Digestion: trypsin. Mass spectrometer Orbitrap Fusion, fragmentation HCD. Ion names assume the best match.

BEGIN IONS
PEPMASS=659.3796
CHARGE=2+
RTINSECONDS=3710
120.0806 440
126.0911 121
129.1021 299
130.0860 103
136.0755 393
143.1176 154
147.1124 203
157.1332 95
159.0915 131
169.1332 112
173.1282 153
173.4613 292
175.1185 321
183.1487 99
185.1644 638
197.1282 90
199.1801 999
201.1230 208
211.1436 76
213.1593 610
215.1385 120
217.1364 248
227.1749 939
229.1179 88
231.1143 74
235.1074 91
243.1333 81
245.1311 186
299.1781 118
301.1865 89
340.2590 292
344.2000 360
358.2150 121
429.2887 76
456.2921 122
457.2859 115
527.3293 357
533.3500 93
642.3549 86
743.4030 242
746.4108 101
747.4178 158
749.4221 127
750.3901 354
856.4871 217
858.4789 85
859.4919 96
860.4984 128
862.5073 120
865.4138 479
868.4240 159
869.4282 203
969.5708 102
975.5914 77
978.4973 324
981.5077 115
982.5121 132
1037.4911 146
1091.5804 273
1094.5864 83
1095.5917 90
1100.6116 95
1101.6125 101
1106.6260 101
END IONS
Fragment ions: 120.0806 [F immonium], 175.1185 [y1], 199.1801 [a2], 227.1749 [b2], 340.2590 [b3], 750.3901 [y7], 865.4138 [y8], 978.4973 [y9], 1091.5804 [y10]
Call: LLLIDGNSVAFR
Est. probability: 0.90
Modifications: none; Calculated mass: 1316.7452 Da; Explained intensity: 33%; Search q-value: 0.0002